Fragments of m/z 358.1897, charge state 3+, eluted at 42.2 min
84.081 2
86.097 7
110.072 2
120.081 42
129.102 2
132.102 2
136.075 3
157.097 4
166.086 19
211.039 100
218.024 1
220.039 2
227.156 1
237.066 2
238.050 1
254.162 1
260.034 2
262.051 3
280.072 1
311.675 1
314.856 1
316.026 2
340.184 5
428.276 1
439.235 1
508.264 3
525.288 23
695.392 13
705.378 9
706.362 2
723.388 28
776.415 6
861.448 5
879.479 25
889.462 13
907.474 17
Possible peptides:
- RPRDPTPSF (very high)
Mods: none
Intensity explained: 56%
Bonds covered: 5 of 8
Protein match: Ribosome biogenesis protein BOP1 (BOP1, Q14137)
Species: Homo sapiens
Labelled peaks: 120.081 = imm(F), 166.086 = y(1), 254.162 = b(2), 311.675 = b(5) 2+, 508.264 = b(4)-NH3, 525.288 = b(4), 695.392 = a(6), 705.378 = b(6)-H2O, 706.362 = b(6)-NH3, 723.388 = b(6), 879.479 = a(8), 889.462 = b(8)-H2O, 907.474 = b(8)

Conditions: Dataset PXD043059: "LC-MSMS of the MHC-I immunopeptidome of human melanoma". The sample was prepared from Homo sapiens. Keep in mind that nobody digested this sample with a protease before measuring it. Note that the instrument was orbitrap.